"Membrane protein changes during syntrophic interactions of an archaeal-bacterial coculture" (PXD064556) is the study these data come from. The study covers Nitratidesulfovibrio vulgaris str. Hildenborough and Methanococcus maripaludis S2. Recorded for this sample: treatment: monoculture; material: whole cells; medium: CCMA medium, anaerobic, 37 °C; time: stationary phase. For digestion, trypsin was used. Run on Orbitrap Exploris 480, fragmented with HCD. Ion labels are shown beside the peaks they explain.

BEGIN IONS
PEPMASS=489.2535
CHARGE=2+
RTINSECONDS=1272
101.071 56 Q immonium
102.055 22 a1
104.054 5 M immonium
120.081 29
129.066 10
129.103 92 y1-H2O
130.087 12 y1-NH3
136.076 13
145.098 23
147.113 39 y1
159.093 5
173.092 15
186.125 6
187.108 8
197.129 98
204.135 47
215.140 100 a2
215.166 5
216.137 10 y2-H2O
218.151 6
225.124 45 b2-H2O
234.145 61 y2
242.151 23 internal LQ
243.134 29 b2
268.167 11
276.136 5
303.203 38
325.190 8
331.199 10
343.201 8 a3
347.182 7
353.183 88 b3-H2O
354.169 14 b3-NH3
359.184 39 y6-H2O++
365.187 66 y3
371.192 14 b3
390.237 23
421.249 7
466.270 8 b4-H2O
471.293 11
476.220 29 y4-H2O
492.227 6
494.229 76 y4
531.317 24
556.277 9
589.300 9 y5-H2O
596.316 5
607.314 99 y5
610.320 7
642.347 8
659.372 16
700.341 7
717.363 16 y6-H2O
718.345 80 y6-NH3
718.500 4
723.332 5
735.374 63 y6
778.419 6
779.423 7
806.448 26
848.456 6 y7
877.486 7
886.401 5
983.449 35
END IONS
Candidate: ELQLEMSK (0.50); alternatively EIQLEMSK (0.50)
The sequence fits with Ile and with Leu.
Looks chimeric with: TAFQALEAK/2 at m/z 489.77, with 173.092 b2; 218.151 y2; 531.317 y5; 659.372 y6; 806.448 y7; 877.486 y8